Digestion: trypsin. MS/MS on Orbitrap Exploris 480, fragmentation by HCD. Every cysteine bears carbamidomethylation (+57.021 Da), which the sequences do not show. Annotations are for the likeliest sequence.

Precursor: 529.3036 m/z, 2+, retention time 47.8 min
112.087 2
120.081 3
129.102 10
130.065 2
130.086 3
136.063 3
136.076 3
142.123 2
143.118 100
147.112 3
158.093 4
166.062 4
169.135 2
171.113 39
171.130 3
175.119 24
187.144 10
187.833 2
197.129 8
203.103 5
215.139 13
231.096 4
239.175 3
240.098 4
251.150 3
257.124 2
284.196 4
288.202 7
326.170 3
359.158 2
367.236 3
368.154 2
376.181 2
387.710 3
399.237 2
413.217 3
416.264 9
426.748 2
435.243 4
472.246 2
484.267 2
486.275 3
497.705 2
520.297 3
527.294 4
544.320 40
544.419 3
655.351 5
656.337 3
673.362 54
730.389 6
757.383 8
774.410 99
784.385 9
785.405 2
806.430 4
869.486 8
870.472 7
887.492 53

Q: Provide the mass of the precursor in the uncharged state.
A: The calculation (m/z − 1.00728) × 2 returns 1056.593 Da.

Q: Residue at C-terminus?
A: Arginine [R].

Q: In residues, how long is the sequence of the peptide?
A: 9 residues.

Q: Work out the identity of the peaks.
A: 175.119 = y(1) +R; 288.202 = y(2) +I; 416.264 = y(3) +Q; 544.320 = y(4) +Q; 673.362 = y(5) +E; 774.410 = y(6) +T; 387.710 = y(6)^2; 887.492 = y(7) +L; 171.113 = b(2) +GI; 284.196 = b(3) +L; 158.093 = y(1)-NH3; 399.237 = y(3)-NH3; 527.294 = y(4)-NH3; 655.351 = y(5)-H2O; 656.337 = y(5)-NH3; 757.383 = y(6)-NH3; 869.486 = y(7)-H2O; 870.472 = y(7)-NH3; 435.243 = y(7)-H2O^2; 367.236 = b(4)-H2O; 143.118 = a(2); 520.297 = precursor-H2O^2; 187.144 = int. LT-CO; 197.129 = int. LT-H2O; 203.103 = int. TE-CO; 215.139 = int. LT; 231.096 = int. TE; 257.124 = int. QQ; 359.158 = int. TEQ; 112.087 = imm(R-NH3)

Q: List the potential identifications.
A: GILTEQQIR, probability 99%

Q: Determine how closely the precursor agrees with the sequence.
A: m/z (calc) = 529.3037; error = -0.1 ppm.